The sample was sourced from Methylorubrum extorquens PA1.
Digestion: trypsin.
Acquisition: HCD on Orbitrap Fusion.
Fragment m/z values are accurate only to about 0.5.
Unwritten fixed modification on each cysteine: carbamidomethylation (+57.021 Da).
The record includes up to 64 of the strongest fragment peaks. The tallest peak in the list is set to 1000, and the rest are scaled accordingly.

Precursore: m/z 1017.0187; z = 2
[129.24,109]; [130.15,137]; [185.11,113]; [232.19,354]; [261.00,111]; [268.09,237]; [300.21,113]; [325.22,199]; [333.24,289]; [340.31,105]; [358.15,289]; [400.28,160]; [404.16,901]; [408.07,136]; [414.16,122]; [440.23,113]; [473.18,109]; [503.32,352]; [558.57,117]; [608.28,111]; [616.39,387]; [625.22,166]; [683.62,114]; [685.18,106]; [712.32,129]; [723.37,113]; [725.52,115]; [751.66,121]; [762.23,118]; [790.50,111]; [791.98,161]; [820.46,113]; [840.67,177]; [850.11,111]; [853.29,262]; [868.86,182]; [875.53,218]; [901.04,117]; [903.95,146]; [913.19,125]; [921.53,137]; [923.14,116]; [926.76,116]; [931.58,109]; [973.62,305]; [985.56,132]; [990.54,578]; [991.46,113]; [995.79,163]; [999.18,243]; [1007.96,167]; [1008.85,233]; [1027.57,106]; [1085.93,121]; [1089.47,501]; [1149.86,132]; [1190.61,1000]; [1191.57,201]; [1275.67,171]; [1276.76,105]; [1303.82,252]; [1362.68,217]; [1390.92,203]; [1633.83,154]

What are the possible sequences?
{"ATLNGGESLTVDCVLVATGR": 0.99}

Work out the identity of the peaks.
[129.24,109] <unassigned>; [130.15,137] <unassigned>; [185.11,113] <unassigned>; [232.19,354] <y2>; [261.00,111] <unassigned>; [268.09,237] <unassigned>; [300.21,113] <unassigned>; [325.22,199] <unassigned>; [333.24,289] <y3>; [340.31,105] <unassigned>; [358.15,289] <unassigned>; [400.28,160] <b4>; [404.16,901] <y4>; [408.07,136] <unassigned>; [414.16,122] <unassigned>; [440.23,113] <b5-NH3>; [473.18,109] <unassigned>; [503.32,352] <y5>; [558.57,117] <unassigned>; [608.28,111] <unassigned>; [616.39,387] <y6>; [625.22,166] <unassigned>; [683.62,114] <unassigned>; [685.18,106] <unassigned>; [712.32,129] <b8-H2O>; [723.37,113] <unassigned>; [725.52,115] <unassigned>; [751.66,121] <unassigned>; [762.23,118] <unassigned>; [790.50,111] <unassigned>; [791.98,161] <unassigned>; [820.46,113] <unassigned>; [840.67,177] <unassigned>; [850.11,111] <unassigned>; [853.29,262] <unassigned>; [868.86,182] <unassigned>; [875.53,218] <y8>; [901.04,117] <unassigned>; [903.95,146] <unassigned>; [913.19,125] <unassigned>; [921.53,137] <unassigned>; [923.14,116] <unassigned>; [926.76,116] <unassigned>; [931.58,109] <unassigned>; [973.62,305] <unassigned>; [985.56,132] <unassigned>; [990.54,578] <y9>; [991.46,113] <y9 M+1>; [995.79,163] <unassigned>; [999.18,243] <unassigned>; [1007.96,167] <precursor-H2O 2+>; [1008.85,233] <unassigned>; [1027.57,106] <unassigned>; [1085.93,121] <unassigned>; [1089.47,501] <y10>; [1149.86,132] <unassigned>; [1190.61,1000] <y11>; [1191.57,201] <y11 M+1>; [1275.67,171] <unassigned>; [1276.76,105] <unassigned>; [1303.82,252] <y12>; [1362.68,217] <unassigned>; [1390.92,203] <y13>; [1633.83,154] <y16>